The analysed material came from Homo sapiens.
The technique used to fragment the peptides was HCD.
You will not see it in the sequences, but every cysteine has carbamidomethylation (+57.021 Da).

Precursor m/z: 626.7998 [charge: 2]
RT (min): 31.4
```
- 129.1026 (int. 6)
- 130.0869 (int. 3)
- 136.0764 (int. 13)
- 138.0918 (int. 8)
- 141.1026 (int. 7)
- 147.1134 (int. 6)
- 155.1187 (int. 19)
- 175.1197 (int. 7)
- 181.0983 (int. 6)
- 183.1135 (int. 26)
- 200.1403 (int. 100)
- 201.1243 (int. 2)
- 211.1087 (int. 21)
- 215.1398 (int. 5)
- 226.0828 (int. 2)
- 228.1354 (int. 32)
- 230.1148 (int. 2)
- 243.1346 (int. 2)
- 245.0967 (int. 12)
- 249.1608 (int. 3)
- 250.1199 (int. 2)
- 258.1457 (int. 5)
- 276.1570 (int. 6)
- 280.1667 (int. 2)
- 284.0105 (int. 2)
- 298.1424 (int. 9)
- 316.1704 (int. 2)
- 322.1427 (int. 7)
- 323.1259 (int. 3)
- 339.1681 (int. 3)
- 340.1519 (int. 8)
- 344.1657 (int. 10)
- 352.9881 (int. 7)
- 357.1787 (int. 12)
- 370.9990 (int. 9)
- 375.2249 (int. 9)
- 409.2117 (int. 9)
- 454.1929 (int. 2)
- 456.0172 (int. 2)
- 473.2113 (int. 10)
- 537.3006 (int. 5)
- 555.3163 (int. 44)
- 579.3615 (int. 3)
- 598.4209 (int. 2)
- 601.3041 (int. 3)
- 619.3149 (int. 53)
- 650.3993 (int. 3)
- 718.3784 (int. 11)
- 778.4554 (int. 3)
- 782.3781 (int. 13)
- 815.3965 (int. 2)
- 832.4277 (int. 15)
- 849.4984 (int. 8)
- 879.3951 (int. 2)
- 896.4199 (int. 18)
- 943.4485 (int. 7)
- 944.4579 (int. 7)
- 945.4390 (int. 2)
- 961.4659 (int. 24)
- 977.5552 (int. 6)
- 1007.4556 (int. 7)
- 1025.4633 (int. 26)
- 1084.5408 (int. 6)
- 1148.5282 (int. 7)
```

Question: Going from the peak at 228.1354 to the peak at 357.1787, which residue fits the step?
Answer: The gap amounts to 129.0433; the matching residue is glutamate (E) at residue mass 129.0426.

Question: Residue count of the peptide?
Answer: It has 10 residues.

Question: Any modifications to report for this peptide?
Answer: Yes. Modification(s): oxidation on M7.

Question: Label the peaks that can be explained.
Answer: 129.1026 y1-H2O, 130.0869 y1-NH3, 136.0764 Y immonium, 147.1134 y1, 200.1403 a2, 211.1087 b2-NH3, 215.1398 internal-LE-CO, 228.1354 b2, 243.1346 internal-LE, 245.0967 internal-PM(ox), 258.1457 y2-H2O, 276.1570 y2, 339.1681 b3-H2O, 340.1519 b3-NH3, 344.1657 internal-PM(ox)V, 357.1787 b3, 375.2249 y3, 454.1929 b4-NH3, 473.2113 internal-PM(ox)VE, 555.3163 y5-CH4SO, 601.3041 y5-H2O, 619.3149 y5, 718.3784 y6-CH4SO, 782.3781 y6, 832.4277 y7-CH4SO, 879.3951 y7-NH3, 896.4199 y7, 961.4659 y8-CH4SO, 1007.4556 y8-H2O, 1025.4633 y8

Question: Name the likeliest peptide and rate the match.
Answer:
1) NLENYPM(ox)VEK (0.99)